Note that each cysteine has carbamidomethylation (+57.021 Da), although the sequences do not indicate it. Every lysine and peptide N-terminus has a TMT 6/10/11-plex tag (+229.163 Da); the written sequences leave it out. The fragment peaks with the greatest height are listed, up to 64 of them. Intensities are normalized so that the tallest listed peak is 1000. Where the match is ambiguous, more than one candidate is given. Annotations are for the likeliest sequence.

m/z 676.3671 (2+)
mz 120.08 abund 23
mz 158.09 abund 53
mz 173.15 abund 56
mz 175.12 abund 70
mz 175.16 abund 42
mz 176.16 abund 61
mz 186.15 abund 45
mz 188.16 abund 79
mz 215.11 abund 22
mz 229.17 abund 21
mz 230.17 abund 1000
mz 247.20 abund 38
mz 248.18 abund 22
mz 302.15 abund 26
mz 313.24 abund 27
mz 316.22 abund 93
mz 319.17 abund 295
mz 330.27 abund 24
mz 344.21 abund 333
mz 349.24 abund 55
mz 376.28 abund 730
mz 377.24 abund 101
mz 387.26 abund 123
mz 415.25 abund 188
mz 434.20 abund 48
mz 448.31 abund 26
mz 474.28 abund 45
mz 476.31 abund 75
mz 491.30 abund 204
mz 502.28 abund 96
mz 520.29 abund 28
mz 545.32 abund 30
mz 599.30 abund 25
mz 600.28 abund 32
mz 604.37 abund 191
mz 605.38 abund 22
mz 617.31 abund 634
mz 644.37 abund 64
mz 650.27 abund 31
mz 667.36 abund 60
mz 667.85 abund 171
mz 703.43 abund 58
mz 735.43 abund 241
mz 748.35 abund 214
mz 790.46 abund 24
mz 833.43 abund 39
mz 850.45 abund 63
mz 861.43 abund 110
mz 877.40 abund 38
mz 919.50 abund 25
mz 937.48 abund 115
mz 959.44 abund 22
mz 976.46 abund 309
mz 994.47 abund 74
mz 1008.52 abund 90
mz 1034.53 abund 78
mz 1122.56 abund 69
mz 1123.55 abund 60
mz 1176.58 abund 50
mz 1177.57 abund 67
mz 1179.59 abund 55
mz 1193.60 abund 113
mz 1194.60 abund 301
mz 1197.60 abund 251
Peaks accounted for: 376.28 (y1) | 491.30 (y2) | 735.43 (y4) | 850.45 (y5) | 937.48 (y6) | 1008.52 (y7) | 344.21 (b1) | 415.25 (b2) | 502.28 (b3) | 617.31 (b4) | 748.35 (b5) | 861.43 (b6) | 976.46 (b7) | 833.43 (y5-NH3) | 599.30 (b4-H2O) | 600.28 (b4-NH3) | 959.44 (b7-NH3) | 316.22 (a1) | 387.26 (a2) | 474.28 (a3) | 667.36 (prec-H2O^2) | 667.85 (prec-NH3^2) | 230.17 (intact tag)
Putative peptide: NASDMIDK (99%)
PTMs: only the fixed ones
Calculated mass: 1350.7219 Da
Mass error: -1.7 ppm
Backbone bonds with an ion: 7 of 7
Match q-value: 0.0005
Protein: ATP synthase F(1) complex subunit gamma, mitochondrial (Atp5f1c, Q91VR2)
Protein's organism: Mus musculus
Measured neutral mass: 1350.720 Da
Residues whose order the peaks leave open: none

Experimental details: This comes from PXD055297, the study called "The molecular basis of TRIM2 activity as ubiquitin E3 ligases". Species listed for the study: Homo sapiens and Mus musculus. The proteins were cleaved with trypsin. Precursors were fragmented using HCD.